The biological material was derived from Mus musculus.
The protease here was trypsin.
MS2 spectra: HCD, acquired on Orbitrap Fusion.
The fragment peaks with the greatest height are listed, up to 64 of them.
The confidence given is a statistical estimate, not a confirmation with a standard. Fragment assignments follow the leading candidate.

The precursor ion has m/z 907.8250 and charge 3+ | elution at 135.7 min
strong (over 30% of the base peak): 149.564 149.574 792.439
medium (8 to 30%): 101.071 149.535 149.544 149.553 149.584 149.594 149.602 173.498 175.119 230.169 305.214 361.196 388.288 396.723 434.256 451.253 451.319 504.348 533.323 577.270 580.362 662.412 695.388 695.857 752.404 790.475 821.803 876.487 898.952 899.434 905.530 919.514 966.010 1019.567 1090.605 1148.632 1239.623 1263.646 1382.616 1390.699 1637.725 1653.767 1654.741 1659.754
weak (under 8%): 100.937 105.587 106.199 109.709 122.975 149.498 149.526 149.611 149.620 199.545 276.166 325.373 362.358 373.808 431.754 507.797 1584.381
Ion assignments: 101.071 (Imm-Q), 305.214 (whole tag), 396.723 (y(4)^2), 451.253 (b(6)-H2O^2), 451.319 (y(1)), 504.348 (b(2)), 507.797 (b(7)-H2O^2), 580.362 (y(2)), 662.412 (b(4)), 695.388 (y(3)), 695.857 (b(10)^2), 752.404 (b(11)^2), 790.475 (b(5)), 792.439 (y(4)), 905.530 (y(5)), 919.514 (b(6)), 1019.567 (y(6)), 1090.605 (y(7)), 1390.699 (b(10))
Candidates:
* K[TMTpro]AGTQELDDQIQANLPDEK[TMTpro] (99%)
Formula: C104[13C]14H195N27[15N]4O41 | Precursor error: +2.0 ppm | Explained intensity: 37% | Bond coverage: 13 of 18 | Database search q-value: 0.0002 | Protein match: Calpain-1 catalytic subunit (Capn1, O35350) | Location: 517-535 | Organism: Mus musculus | Neutral mass: 2720.453 Da | Residues the ladder does not order: K1-A2, G3-T4, L7-Q10